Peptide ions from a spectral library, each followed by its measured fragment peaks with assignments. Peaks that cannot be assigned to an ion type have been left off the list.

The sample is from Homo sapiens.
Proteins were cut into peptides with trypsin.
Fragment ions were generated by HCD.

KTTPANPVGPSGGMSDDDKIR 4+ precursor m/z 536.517
127.087 254 int. GP-CO
155.082 228 int. GP
175.120 152 y1
185.093 93 int. PS
283.140 114 int. PAN
307.169 111 b6^2
355.696 143 b7^2
416.299 163 y3
424.709 77 y7^2
426.531 102 y12^3
499.288 118 b5
547.251 185 y10^2
590.767 196 y11^2
596.305 296 b6-NH3
613.331 999 b6
639.293 241 y12^2
646.353 131 y5
667.804 595 y13^2
761.377 92 y6
848.412 342 y7
979.455 111 y8
1036.475 152 y9
1093.496 240 y10
1180.528 300 y11
Reliability: 0.99

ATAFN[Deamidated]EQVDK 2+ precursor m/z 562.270
101.071 138 immonium Q
120.081 627 immonium F
129.102 798 y1-H2O
130.086 373 y1-NH3
145.097 689 a2
147.113 585 y1
155.082 822 b2-H2O
173.092 604 b2
191.118 466 int. AF-CO
219.113 160 int. AF
226.119 694 b3-H2O
244.130 165 b3
262.139 265 y2
361.208 147 y3
440.703 144 y7^2
489.265 158 y4
618.309 332 y5
733.336 999 y6
880.405 602 y7
951.440 484 y8
Reliability: 0.99

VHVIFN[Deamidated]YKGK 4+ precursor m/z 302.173
110.071 121 immonium H
120.081 999 immonium F
129.102 274 y1-H2O
130.086 45 y1-NH3
136.075 197 immonium Y
147.112 44 y1
186.123 21 y2-H2O
204.134 111 y2
209.139 55 a2
237.134 394 b2
248.149 133 y4^2
263.102 38 int. FN[Deamidated]
292.165 24 int. YK
297.149 20 y5-NH3^2
305.662 98 y5^2
314.218 26 y3-H2O
332.231 88 y3
336.202 302 b3
350.218 29 int. HVI
369.537 34 y9^3
379.196 62 y6^2
449.286 35 b4
495.292 93 y4
610.317 164 y5
Reliability: 0.99